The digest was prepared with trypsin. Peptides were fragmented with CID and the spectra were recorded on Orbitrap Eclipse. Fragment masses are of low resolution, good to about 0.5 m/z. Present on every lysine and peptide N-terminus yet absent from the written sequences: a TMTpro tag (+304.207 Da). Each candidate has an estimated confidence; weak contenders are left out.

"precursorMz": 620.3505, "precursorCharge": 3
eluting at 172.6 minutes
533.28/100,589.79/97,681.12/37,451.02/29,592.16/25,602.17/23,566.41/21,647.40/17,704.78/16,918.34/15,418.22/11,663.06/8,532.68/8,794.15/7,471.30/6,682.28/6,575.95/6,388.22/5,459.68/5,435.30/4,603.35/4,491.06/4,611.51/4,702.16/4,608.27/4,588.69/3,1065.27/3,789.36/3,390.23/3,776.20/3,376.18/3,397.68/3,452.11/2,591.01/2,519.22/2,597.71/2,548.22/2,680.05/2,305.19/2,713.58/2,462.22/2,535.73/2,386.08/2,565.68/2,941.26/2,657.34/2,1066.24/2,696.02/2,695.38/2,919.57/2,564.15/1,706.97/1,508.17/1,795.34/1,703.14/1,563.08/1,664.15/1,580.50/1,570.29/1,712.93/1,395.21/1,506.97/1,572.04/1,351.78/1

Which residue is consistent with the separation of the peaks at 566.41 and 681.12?
The residue mass of aspartate (D) is 115.03, which matches the gap of 114.71.

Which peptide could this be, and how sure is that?
VANISEFLDDK, 0.99

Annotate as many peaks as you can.
533.28: b7++, 589.79: b8++, 681.12: y3, 451.02: y1, 566.41: y2, 647.40: b9++, 704.78: b10++, 918.34: b6, 663.06: y3-H2O, 794.15: y4, 471.30: y5++, 682.28: y3 iso1, 459.68: b6++, 702.16: b4, 1065.27: b7, 789.36: b5, 776.20: y4-H2O, 376.18: a1, 397.68: y4++, 452.11: y1 iso1, 1066.24: b7 iso1, 795.34: y4 iso1, 703.14: b4 iso1, 664.15: y3-H2O iso1

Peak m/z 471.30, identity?
m/z 471.30, ion y5++, the last 5 residues (FLDDK), charge 2+.